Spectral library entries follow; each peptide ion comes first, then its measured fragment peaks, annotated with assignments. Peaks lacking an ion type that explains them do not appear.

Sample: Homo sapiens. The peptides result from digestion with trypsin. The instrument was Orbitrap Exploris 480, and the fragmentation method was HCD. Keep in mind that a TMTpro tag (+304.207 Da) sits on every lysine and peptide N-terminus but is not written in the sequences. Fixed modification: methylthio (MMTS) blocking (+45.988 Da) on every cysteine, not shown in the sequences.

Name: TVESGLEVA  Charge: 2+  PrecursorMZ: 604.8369
> 171.113 [7] (y2-18)
> 189.124 [18] (y2)
> 201.123 [9] (internal-VE-28)
> 211.108 [3] (internal-VE-18)
> 229.119 [4] (internal-VE)
> 243.134 [5] (internal-LE)
> 300.155 [3] (y3-18)
> 305.215 [17] (cleaved tag)
> 406.262 [24] (b1)
> 477.336 [5] (a2)
> 487.320 [4] (b2-18)
> 505.331 [37] (b2)
> 634.372 [32] (b3)
> 703.394 [5] (b4-18)
> 721.405 [20] (b4)
> 750.433 [6] (a5)
> 760.415 [15] (b5-18)
> 778.426 [100] (b5)
> 863.516 [10] (a6)
> 891.510 [19] (b6)
> 1020.552 [11] (b7)
Assignment confidence: confident, 99%